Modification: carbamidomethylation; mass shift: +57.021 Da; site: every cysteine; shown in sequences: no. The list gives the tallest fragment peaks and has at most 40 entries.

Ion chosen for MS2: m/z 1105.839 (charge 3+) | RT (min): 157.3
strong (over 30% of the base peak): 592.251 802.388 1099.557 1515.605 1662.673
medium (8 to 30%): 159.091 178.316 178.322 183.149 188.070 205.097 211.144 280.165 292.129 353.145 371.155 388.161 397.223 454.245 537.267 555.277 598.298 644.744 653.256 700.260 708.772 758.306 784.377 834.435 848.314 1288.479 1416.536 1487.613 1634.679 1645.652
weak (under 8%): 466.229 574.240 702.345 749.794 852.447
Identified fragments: 205.10 is y1 +W; 292.13 is y2 +S; 592.25 is y5 +WGG; 802.39 is y7 +PI; 1099.56 is y10 +PSI; 848.31 is b7; 1288.48 is b11; 644.74 is b11^2; 1416.54 is b12 +Q; 708.77 is b12^2; 1515.61 is b13 +V; 758.31 is b13^2; 1662.67 is b14 +F; 388.16 is y4-H2O; 574.24 is y5-H2O; 784.38 is y7-H2O; 700.26 is b12-NH3^2; 749.79 is b13-NH3^2; 1645.65 is b14-NH3; 1487.61 is a13; 1634.68 is a14; 183.15 is internal IP-CO; 211.14 is internal IP; 371.16 is internal PN(deam)GT; 397.22 is internal PIW; 454.25 is internal PIWG; 555.28 is internal PN(deam)GTLA; 598.30 is internal PIWGGS; 159.09 is imm(W)
Possible identities:
#1 CGNMDRNPNNDQVFPN(deam)GTLAPSIPIWGGSW, probability 80%
#2 anything else, probability 20%

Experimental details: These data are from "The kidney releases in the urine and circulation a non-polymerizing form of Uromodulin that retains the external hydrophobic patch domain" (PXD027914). The origin of the sample is Homo sapiens. Conditions of this sample: method: Orbitrap Fusion Lumos, chymotrypsin digest, EThcD. Digested with chymotrypsin. Fragmented using HCD.